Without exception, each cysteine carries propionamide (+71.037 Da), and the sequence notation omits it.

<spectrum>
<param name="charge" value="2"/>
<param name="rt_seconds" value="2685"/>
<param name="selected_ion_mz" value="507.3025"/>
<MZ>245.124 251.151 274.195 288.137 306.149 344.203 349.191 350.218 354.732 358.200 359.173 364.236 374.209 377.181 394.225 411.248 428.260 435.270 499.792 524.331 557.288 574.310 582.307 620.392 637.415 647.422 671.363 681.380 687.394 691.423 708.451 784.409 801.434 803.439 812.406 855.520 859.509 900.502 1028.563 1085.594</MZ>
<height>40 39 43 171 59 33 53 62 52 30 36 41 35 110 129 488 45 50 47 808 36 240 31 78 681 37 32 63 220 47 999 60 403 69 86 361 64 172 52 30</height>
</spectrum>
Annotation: 411.248 (y3 +HVR); 524.331 (y4 +L); 637.415 (y5 +I); 708.451 (y6 +A); 354.732 (y6(2+)); 855.520 (y7 +F); 428.260 (y7(2+)); 306.149 (b3 +GTF); 377.181 (b4 +A); 394.225 (y3-17); 620.392 (y5-17); 691.423 (y6-17); 288.137 (b3-18); 359.173 (b4-18); 251.151 (internal LH); 350.218 (internal LHV); 364.236 (internal ILH); 435.270 (internal AILH)
Peptide call: GTFAILHVR - high, 99%
Chemical formula: C47H76N14O11 | Monoisotopic mass: 1012.5818 Da | Backbone bonds with an ion: 5 of 8 | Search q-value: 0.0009 | From protein: Glucose 1,6-bisphosphate synthase (PGM2L1, Q6PCE3) | Protein positions: 521-529 | Neutral mass: 1012.590 Da | Cleavage: one end was not made by the enzyme | Order not shown by the fragments: G1-T2, H7-R9

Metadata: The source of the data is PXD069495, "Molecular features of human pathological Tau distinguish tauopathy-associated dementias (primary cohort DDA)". Sample species: Homo sapiens. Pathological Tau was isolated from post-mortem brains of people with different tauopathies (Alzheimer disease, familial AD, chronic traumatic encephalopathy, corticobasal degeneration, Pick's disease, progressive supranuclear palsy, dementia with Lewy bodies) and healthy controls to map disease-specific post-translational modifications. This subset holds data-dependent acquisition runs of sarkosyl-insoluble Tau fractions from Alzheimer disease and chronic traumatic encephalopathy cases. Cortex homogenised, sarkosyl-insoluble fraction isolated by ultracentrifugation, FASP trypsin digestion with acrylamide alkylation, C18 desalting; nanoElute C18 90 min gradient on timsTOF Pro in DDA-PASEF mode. The sample: material: cerebral cortex; clinical group: Alzheimer disease; extract: sarkosyl-insoluble fraction. Proteolysis: trypsin. Spectra from timsTOF Pro.